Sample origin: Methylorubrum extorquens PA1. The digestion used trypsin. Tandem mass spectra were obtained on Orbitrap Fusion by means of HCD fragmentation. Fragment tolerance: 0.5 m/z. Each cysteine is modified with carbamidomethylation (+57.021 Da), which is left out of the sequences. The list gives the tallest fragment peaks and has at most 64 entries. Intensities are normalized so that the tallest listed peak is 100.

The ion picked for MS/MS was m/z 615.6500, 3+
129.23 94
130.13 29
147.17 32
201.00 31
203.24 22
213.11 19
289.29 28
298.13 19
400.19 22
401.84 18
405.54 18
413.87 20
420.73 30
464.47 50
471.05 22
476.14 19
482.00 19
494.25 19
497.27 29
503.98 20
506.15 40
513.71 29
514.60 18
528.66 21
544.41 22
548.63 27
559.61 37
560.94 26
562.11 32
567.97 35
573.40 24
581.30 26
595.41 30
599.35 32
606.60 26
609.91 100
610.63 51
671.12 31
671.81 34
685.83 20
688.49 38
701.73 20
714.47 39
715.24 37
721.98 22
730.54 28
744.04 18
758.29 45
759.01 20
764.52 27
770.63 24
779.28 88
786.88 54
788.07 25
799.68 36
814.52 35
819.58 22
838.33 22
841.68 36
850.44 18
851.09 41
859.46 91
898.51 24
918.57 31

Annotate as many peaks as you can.
  147.17 y1 +K
  289.29 y3 +AA
  688.49 y7
  819.58 y8 +M
  918.57 y9 +V
  759.01 y14(2+)
  595.41 b5
  400.19 b7(2+) +GF
  464.47 b8(2+) +K
  685.83 b12(2+)
  779.28 b14(2+) +AD
  814.52 b15(2+) +A
  129.23 y1-H2O
  609.91 prec-H2O(3+)

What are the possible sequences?
KAEHEGFKVMNVADAAK (prob. 99%)

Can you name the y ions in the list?
y1, y3, y7, y8, y9 and y14.